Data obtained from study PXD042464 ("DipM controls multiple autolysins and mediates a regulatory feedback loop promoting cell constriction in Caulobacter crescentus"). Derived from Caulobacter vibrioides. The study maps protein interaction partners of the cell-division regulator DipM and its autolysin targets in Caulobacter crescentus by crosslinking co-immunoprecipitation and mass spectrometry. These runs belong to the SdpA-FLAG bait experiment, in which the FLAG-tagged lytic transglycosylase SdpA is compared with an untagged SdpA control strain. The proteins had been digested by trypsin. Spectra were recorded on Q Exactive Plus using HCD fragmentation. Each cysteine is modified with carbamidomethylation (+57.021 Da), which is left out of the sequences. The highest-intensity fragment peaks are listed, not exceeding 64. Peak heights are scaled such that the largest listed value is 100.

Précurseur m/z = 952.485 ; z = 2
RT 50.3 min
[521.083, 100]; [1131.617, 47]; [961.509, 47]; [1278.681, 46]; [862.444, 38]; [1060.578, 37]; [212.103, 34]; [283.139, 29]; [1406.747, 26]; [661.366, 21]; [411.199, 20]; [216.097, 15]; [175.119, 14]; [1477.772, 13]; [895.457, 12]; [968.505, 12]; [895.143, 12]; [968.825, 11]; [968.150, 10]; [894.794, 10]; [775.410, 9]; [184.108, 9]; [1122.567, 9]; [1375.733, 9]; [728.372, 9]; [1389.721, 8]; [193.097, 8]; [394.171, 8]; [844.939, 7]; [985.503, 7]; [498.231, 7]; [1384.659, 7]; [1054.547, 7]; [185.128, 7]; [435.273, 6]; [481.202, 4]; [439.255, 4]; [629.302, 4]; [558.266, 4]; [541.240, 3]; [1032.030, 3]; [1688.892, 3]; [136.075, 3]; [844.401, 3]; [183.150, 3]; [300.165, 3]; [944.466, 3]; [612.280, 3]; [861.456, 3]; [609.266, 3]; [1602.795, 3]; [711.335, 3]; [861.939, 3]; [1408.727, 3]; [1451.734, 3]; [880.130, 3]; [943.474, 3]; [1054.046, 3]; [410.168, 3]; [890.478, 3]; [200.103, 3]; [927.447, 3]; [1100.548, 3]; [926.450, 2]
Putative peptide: TNPNAQFAVVSNPEFLR [near certain]
Calculated mass: 1902.9588 Da
Intensity explained: 62%
Source protein: UDP-glucose 6-dehydrogenase (CCNA_02464, A0A0H3C951)
Order taken from the database: T1-N2, P3-N4, P13-E14, F15-L16
Peak annotations:
y1 175.119
y3 435.273
y5 661.366
y6 775.410
y7 862.444
y8 961.509
y9 1060.578
y10 1131.617
y11 1278.681
y12 1406.747
y13 1477.772
y15 1688.892
y15²⁺ 844.939
b2 216.097
b5 498.231
b8 844.401
b9 943.474
y12-NH3 1389.721
b4-NH3 410.168
b5-NH3 481.202
b6-NH3 609.266
b9-NH3 926.450
internal-NP-CO 184.108
internal-AQ 200.103
internal-NP 212.103
internal-PNA 283.139
internal-PNAQ 411.199
internal-PNAQF 558.266
internal-PNAQFA 629.302
b9-NH3+i 927.447